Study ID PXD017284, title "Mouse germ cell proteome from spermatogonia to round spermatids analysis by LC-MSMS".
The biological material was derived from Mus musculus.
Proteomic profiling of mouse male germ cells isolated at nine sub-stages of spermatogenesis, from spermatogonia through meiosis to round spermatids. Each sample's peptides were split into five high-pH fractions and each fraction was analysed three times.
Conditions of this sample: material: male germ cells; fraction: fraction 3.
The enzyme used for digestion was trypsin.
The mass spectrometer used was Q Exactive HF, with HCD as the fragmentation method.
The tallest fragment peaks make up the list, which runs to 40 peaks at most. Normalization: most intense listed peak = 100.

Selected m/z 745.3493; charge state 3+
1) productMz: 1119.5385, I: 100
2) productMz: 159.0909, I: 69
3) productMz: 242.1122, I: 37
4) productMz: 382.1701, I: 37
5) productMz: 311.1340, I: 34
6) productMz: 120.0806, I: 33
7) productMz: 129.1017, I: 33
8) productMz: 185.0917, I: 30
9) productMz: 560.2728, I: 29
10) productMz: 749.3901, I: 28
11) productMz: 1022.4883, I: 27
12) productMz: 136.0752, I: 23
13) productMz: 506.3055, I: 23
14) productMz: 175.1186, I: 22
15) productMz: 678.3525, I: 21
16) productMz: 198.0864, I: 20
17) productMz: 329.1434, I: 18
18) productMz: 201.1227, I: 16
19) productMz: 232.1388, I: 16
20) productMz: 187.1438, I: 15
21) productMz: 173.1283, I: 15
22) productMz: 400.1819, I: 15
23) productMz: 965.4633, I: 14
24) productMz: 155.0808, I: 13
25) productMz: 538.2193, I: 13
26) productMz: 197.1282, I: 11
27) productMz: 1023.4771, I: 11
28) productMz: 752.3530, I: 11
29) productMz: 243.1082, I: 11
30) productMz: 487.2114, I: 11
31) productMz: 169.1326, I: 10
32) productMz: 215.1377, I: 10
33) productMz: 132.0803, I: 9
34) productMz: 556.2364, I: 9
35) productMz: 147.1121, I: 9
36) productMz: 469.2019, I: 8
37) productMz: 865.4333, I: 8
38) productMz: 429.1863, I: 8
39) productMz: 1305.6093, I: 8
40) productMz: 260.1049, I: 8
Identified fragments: immonium F (120.0806), internal PG (155.0808), immonium W (159.0909), internal SL-CO (173.1283), y1 (175.1186), b2 (185.0917), internal SL (201.1227), b3 (242.1122), internal GGGA (243.1082), b4-H2O (311.1340), b4 (329.1434), b5-H2O (382.1701), b5 (400.1819), b6-H2O (469.2019), b6 (487.2114), y4 (506.3055), b7-H2O (556.2364), y11^2 (560.2728), y6 (678.3525), y7 (749.3901), y9 (965.4633), y10 (1022.4883), y11 (1119.5385), y12 (1305.6093)
Suggested sequence: [+42.0106]-AAGSASSLGGGAWPGSEAGDFLAR - confident, 99%
Error: -6.2 ppm | Matched intensity: 75% | Residues whose order the peaks leave open: A1-A2, S7-A12, S16-E17, G19-D20, F21-A23